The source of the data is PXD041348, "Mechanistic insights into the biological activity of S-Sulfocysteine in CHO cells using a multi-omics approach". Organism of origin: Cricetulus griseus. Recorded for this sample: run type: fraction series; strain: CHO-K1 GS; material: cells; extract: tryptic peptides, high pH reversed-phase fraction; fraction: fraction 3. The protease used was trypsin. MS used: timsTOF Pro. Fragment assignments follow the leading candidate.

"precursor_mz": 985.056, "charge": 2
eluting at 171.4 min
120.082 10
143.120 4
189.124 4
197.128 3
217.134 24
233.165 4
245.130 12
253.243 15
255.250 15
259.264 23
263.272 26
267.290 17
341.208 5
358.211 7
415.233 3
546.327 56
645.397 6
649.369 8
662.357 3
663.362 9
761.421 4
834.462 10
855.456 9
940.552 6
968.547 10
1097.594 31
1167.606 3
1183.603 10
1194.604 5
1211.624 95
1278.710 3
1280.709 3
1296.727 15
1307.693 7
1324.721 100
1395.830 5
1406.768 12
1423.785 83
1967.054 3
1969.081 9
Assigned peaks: 189.124 -> y2 +GI, 546.327 -> y5 +PFL, 645.397 -> y6 +V, 855.456 -> b5, 968.547 -> b6 +I, 1097.594 -> b7 +E, 1211.624 -> b8 +N, 1324.721 -> b9 +I, 1423.785 -> b10 +V, 834.462 -> b12++ +PF, 1194.604 -> b8-NH3, 1307.693 -> b9-NH3, 1406.768 -> b10-NH3, 940.552 -> a6, 1296.727 -> a9, 197.128 -> int VP, 217.134 -> int PF-CO, 245.130 -> int PF, 358.211 -> int PFL, 415.233 -> int PFLG, 120.082 -> imm F
Proposed peptides:
1. (tmtpro)-AHLNDIENIVPFLGI | high, 99%
Modifications: a TMTpro tag on the N-terminus; Monoisotopic mass: 1968.1005 Da; Share of listed intensity explained: 75%; Backbone bonds with an ion: 8 of 14; Neutral mass: 1968.097 Da; Specificity: one end was not made by the enzyme; Order not shown by the fragments: A1-D5, P11-F12, G14-I15